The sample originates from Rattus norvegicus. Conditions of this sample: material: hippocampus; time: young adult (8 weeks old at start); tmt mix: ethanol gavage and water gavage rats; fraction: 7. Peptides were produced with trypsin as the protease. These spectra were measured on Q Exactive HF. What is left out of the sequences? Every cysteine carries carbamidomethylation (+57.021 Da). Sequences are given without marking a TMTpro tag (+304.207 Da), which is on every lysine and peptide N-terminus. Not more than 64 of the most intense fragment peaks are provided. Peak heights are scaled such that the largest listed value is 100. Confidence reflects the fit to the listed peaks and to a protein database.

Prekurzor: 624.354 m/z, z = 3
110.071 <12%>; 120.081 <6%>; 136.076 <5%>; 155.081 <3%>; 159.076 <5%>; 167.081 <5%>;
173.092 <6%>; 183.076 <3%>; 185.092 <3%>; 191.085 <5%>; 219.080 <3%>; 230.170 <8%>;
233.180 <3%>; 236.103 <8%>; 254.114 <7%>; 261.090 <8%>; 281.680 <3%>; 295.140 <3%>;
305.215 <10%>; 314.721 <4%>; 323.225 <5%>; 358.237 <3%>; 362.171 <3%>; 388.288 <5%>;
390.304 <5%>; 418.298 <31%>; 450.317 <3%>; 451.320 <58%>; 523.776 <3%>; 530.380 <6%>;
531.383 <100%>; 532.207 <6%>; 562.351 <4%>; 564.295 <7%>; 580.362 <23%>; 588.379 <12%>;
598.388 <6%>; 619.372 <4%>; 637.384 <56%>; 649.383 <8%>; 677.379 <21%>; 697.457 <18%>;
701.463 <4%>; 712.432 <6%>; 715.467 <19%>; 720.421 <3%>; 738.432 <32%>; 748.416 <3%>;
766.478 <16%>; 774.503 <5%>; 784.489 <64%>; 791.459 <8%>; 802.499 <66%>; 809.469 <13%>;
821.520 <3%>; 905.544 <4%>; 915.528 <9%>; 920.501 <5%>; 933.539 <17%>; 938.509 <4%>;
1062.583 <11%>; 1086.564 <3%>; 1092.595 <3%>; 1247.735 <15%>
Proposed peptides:
#1 LLPSSMEATGEK (99%)
Mods: only the fixed ones
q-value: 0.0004
Species: Rattus norvegicus
Peaks accounted for: 155.081 (AT-H2O internal) | 159.076 (TG internal) | 167.081 (PS-H2O internal) | 173.092 (AT internal) | 185.092 (PS internal) | 191.085 (SM-CO internal) | 219.080 (SM internal) | 261.090 (ME internal) | 281.680 (y2-H2O++) | 305.215 (intact tag) | 390.304 (a1) | 418.298 (b1) | 451.320 (y1) | 531.383 (b2) | 532.207 (PSSME internal) | 562.351 (y2-H2O) | 580.362 (y2) | 619.372 (y3-H2O) | 637.384 (y3) | 697.457 (b4-H2O) | 715.467 (b4) | 720.421 (y4-H2O) | 738.432 (y4) | 774.503 (a5) | 784.489 (b5-H2O) | 791.459 (y5-H2O) | 802.499 (b5) | 809.469 (y5) | 905.544 (a6) | 915.528 (b6-H2O) | 920.501 (y6-H2O) | 933.539 (b6) | 938.509 (y6) | 1062.583 (b7)